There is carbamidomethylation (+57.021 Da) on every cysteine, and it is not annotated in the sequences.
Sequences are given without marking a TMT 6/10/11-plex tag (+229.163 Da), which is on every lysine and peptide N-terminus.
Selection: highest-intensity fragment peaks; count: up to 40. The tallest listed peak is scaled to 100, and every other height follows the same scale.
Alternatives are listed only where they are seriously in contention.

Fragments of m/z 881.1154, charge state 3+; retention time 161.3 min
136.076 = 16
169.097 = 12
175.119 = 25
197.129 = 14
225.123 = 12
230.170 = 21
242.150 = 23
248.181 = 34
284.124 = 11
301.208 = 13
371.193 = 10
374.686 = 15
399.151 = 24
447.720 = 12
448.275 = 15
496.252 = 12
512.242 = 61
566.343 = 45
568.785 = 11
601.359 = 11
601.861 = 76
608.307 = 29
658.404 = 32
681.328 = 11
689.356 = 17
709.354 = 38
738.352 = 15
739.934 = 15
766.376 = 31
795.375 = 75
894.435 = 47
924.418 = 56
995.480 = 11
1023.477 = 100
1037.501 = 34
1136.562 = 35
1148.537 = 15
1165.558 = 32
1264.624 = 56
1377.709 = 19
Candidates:
1) AFCTGQELQLVQLEGGGGAGTYR, probability 0.99
Mods: only the fixed ones
Cleavages seen: 18 of 22
From protein: EH domain-binding protein 1-like protein 1 (EHBP1L1, Q8N3D4)
Residues: 1139-1161
Protein's organism: Homo sapiens
Neutral mass: 2640.324 Da
Peaks accounted for: 136.076 Y immonium, 175.119 y1, 230.170 cleaved tag, 242.150 internal LQ, 301.208 b1, 371.193 internal QEL, 448.275 b2, 496.252 y4, 608.307 b3, 681.328 y7, 689.356 y14²⁺, 709.354 b4, 738.352 y8, 766.376 b5, 795.375 y9, 894.435 b6, 924.418 y10, 995.480 a7, 1023.477 b7, 1037.501 y11, 1136.562 b8, 1148.537 y12-NH3, 1165.558 y12, 1264.624 b9, 1377.709 b10

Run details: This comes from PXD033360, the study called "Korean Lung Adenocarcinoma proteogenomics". Sample from Homo sapiens. The sample: material: lung tissue; clinical group: never-smoker lung adenocarcinoma without EGFR or ALK alteration; extract: tryptic peptides, high-pH reversed-phase fraction, global proteome; fraction: 19. Proteins were proteolysed with trypsin. Fragmentation: HCD; instrument: Q Exactive.